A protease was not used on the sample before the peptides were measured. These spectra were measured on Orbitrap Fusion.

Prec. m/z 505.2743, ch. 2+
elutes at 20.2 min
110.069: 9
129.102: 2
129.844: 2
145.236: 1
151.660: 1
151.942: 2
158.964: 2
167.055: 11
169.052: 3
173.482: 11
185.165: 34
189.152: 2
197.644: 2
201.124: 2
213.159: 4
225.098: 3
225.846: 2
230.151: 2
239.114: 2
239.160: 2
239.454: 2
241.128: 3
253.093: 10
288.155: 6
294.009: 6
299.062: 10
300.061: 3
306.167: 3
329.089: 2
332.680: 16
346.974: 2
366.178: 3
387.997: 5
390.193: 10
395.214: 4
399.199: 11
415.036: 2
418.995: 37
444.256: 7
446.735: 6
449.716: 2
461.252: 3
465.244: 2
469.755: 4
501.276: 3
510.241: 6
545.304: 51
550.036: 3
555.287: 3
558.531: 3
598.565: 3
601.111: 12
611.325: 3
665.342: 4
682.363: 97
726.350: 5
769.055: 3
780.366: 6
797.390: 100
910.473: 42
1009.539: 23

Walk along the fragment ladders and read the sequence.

The precursor is at m/z 505.2743, its charge is 2+, and its neutral mass is 1008.534 Da.

y ladder (C-terminus first), start = water + proton (19.018):
y? 288.155: +269.137 = unidentified residues
y? 444.256: +156.101 = R
y? 545.304: +101.048 = T
y? 682.363: +137.059 = H
y? 797.390: +115.027 = D
y? 910.473: +113.083 = L/I
End of the y ladder to MH+: 99.07 = V

b series read N-terminus first; origin at a proton (1.007):
b2 213.159: +212.152 = a gap that could be L/I + V
b4 465.244: +252.085 = a gap that could be D + H

So far the sequence reads VLDHTR[269.137 Da], with masses in place of the unread parts. Any L could be I.

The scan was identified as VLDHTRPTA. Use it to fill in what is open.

- PTA: calculated 269.138, observed 269.137
The peptide's calculated mass is 1008.535 Da.

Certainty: confident
Annotated peaks: y3 at 288.16, y4 at 444.26, y5 at 545.30, y6 at 682.36, y7 at 797.39, y7 2+ at 399.20, y8 at 910.47, b2 at 213.16, b4 at 465.24, y6-NH3 at 665.34, y6-H2O 2+ at 332.68, y7-NH3 at 780.37, y7-H2O 2+ at 390.19, y8-H2O 2+ at 446.74, a2 at 185.17, p at 1009.54, int DH-CO at 225.10, int HT at 239.11, int DH at 253.09, int LDH at 366.18, int HTR at 395.21, int DHTR at 510.24, H immonium at 110.07